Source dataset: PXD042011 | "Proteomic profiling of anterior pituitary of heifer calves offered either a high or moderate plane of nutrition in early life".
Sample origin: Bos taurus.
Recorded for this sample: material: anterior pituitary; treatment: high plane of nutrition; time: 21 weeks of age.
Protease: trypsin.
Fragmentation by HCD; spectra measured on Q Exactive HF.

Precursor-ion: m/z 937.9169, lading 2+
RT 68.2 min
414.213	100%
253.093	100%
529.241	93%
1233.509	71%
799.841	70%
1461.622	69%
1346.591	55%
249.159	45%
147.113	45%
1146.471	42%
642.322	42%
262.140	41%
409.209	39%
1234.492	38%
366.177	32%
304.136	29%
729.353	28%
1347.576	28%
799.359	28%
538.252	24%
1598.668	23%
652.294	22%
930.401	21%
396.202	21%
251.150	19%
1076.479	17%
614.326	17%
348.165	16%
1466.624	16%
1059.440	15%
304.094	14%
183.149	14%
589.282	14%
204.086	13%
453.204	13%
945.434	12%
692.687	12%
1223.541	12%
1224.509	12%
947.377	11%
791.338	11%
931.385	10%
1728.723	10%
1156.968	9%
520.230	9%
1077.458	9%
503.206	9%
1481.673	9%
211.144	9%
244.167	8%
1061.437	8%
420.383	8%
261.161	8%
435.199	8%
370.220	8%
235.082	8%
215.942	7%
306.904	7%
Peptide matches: {"YIHDLSSEMFNEFDK": 0.99}
Chemical formula: C84H119N19O28S; Error: -0.0 ppm; Cleavages seen: 13 of 14; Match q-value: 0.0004; Observed mass: 1873.819 Da; Cleavage: one end was not made by the enzyme
Matched peaks: 147.113 -> y1 | 249.159 -> a2 | 251.150 -> int. IH | 253.093 -> int. HD | 262.140 -> y2 | 366.177 -> int. IHD | 396.202 -> b3-H2O | 409.209 -> y3 | 414.213 -> b3 | 529.241 -> b4 | 538.252 -> y4 | 614.326 -> a5 | 642.322 -> b5 | 652.294 -> y5 | 729.353 -> b6 | 791.338 -> y13-NH3++ | 799.359 -> y6 | 799.841 -> y13++ | 930.401 -> y7 | 945.434 -> b8 | 1059.440 -> y8 | 1076.479 -> b9 | 1146.471 -> y9 | 1223.541 -> b10 | 1233.509 -> y10 | 1346.591 -> y11 | 1461.622 -> y12 | 1466.624 -> b12 | 1598.668 -> y13 | 1728.723 -> b14